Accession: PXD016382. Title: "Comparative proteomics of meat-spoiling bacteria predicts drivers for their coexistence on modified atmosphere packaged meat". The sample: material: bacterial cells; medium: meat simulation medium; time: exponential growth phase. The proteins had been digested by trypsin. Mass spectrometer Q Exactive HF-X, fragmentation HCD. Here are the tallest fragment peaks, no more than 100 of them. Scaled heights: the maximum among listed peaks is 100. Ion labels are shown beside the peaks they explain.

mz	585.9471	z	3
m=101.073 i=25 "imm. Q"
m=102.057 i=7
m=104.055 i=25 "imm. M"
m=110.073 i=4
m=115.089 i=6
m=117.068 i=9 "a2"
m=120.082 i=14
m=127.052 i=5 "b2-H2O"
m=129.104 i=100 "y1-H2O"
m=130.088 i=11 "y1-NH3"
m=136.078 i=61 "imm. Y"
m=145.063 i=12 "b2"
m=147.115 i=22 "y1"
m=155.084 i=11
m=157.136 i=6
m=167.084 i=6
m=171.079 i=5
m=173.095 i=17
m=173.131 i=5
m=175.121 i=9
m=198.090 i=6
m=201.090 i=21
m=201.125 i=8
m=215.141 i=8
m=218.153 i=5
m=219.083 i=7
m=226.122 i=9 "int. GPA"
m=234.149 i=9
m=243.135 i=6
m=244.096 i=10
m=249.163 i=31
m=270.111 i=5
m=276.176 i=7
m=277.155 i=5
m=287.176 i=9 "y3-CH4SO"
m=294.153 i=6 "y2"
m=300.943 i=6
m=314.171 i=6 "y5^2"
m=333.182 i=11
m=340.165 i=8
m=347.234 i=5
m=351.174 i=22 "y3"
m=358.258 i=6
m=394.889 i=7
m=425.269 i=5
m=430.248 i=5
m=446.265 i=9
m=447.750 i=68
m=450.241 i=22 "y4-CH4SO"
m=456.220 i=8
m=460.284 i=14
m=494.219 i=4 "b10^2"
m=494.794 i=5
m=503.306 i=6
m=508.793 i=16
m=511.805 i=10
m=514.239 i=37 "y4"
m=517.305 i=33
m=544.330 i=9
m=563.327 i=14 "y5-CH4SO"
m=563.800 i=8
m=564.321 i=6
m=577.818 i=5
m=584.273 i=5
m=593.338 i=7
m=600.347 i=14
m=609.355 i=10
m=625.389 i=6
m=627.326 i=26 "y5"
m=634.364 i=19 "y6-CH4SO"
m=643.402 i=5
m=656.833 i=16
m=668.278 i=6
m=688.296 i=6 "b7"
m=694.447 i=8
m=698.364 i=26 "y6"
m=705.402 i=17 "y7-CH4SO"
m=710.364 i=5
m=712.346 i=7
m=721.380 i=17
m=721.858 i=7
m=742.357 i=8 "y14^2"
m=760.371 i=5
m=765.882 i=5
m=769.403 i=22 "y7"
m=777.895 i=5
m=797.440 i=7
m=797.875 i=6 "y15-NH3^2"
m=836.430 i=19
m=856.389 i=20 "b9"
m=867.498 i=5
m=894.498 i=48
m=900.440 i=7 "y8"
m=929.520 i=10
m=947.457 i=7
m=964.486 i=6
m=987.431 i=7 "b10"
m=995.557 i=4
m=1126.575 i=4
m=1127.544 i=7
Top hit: GSQDDKGPAMAALYGM[Oxidation]K
Certainty: confident, 99%
Mods: oxidation on M16; Formula: C73H118N20O26S2; Theoretical neutral mass: 1754.7968 Da; Explained intensity: 44%; Neutral mass: 1754.819 Da; Stretches of unproven order: G1-S2, D4-G7, P8-A9